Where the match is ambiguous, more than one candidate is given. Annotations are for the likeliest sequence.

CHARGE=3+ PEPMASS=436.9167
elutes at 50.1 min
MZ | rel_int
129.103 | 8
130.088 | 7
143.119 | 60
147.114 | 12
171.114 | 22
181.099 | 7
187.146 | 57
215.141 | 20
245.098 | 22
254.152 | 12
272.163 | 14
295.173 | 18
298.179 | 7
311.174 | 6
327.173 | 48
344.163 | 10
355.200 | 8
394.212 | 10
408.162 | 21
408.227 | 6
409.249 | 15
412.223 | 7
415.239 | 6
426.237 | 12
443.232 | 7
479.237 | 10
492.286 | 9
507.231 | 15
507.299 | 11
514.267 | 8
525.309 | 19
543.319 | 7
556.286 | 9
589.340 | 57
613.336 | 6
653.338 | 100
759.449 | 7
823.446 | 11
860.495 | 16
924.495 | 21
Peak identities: y5 653.338; a2 143.119; internal TL-CO 187.146; y5-CH4SO 589.340; y5 2+ 327.173; b2 171.114; internal PM[Oxidation] 245.098; y8 924.495; internal PM[Oxidation]Y 408.162; internal TL 215.141; b6-H2O 525.309; y5-CH4SO 2+ 295.173; y8-CH4SO 860.495; internal PM[Oxidation]YV 507.231; y3 409.249; b3 272.163; y1 147.114; b3-H2O 254.152; y7 823.446; y4 556.286; y4-CH4SO 492.286; y1-H2O 129.103; y7-CH4SO 759.449; y1-NH3 130.088; y7 2+ 412.223; b6 543.319
Proposed peptide: AVTLTGLPM[Oxidation]YVK - confident, 99%
Modifications: oxidation on M9
Mass error: +9.4 ppm
Intensity explained: 84%
Bonds covered: 9 of 11
Species: Homo sapiens
Precursor neutral mass: 1307.728 Da
Stretches of unproven order: A1-V2, Y10-V11

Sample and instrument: The analysed material came from Homo sapiens. Digestion enzyme: trypsin. Dissociation method: HCD.